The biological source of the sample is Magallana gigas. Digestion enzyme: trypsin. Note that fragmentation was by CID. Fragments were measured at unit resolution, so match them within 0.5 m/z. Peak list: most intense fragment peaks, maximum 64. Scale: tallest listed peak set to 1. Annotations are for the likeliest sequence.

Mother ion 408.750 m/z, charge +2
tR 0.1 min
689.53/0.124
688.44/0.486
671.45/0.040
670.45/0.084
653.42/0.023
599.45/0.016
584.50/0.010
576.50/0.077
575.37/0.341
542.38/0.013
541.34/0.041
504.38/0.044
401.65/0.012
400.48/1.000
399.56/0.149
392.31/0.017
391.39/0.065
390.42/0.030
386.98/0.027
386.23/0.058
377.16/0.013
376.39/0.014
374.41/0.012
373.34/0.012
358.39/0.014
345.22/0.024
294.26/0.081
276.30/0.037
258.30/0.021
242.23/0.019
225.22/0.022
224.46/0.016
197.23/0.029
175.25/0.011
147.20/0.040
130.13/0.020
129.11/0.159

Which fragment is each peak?
y1-H2O: 129.11
y1: 147.20
b2-NH3: 225.22
precursor-H2O²⁺: 399.56
y5: 504.38
y6: 575.37
y6 iso1: 576.50
b6: 599.45
b7-NH3: 653.42
b7: 670.45
y7: 688.44
y7 iso1: 689.53

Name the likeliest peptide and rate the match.
KLASQAAK (0.99)

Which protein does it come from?
Citrate synthase (A0A8W8MUL8), residues 459 to 466 (not unique: other genes encoding it, 3).